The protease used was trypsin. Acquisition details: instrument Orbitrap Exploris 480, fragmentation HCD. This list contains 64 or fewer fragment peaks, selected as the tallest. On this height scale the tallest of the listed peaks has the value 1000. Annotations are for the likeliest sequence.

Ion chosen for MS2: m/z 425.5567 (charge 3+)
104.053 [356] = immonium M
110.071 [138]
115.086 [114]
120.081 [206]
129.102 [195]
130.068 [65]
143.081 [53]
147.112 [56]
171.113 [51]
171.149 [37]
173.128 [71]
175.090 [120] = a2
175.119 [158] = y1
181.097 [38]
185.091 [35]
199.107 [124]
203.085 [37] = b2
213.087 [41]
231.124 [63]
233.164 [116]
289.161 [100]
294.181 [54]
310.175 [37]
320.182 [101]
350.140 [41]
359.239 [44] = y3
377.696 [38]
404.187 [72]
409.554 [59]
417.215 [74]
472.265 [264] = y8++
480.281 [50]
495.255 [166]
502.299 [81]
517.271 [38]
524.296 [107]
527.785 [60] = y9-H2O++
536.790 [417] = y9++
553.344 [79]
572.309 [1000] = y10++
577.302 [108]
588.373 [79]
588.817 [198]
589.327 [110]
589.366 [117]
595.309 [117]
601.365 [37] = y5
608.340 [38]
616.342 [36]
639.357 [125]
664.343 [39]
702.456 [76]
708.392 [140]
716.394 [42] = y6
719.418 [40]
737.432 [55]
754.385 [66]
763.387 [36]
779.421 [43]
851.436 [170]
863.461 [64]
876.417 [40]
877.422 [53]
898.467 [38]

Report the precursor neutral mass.
Mass (neutral) 1273.648 Da, computed as (m/z − 1.00728) × 3.

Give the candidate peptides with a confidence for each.
MAEARDELLAR 99%
Likely also present: VVRPTPSIPDHEVVR [z=4] - y4 502.299, b5 553.344, y5 639.357, b7 737.432, y6 754.385, y7 851.436